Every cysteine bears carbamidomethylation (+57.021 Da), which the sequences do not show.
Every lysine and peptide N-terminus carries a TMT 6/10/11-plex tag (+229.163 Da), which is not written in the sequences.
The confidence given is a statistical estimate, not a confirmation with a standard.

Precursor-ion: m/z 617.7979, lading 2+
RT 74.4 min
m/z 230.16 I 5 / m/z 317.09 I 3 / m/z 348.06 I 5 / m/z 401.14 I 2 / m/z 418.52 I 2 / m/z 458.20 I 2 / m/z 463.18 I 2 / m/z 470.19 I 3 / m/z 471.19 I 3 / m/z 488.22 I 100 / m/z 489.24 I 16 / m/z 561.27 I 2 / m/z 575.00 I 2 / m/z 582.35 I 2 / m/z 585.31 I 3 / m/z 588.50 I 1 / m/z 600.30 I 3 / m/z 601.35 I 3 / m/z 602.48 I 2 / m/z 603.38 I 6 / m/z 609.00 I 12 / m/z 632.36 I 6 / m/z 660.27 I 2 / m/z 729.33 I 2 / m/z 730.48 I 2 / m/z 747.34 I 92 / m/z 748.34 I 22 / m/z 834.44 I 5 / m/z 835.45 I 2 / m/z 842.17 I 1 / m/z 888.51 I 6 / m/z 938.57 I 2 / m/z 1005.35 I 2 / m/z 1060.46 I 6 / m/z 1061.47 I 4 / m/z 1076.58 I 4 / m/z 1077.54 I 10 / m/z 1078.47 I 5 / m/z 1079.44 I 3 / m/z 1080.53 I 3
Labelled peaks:
mz,ion
488.22,y4
603.38,y5 +D
317.09,b1 +S
632.36,b3 +WE
747.34,b4 +D
834.44,b5 +S
1060.46,b7 +PE
470.19,y4-H2O
585.31,y5-H2O
729.33,b4-H2O
609.00,parent-H2O++
489.24,y4 M+1
748.34,b4 M+1
835.45,b5 M+1
1061.47,b7 M+1
Plausible peptides:
  SWEDSPER	high
PTMs: only the fixed ones | Elemental formula: C50[13C]4H80N13[15N]O19 | Mass error: -1.3 ppm | Matched intensity: 79% | Cleavages seen: 5 of 7 | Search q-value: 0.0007 | Protein: Tight junction protein 2 (TJP2, Q9UDY2) | Measured neutral mass: 1233.581 Da | Residues the ladder does not order: W2-E3, P6-E7

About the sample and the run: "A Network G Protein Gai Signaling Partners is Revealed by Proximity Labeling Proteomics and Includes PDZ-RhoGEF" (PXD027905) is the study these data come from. Organism(s): Homo sapiens. Cleaved with trypsin. Acquisition: CID on Orbitrap Fusion. Fragment tolerance: 0.5 m/z.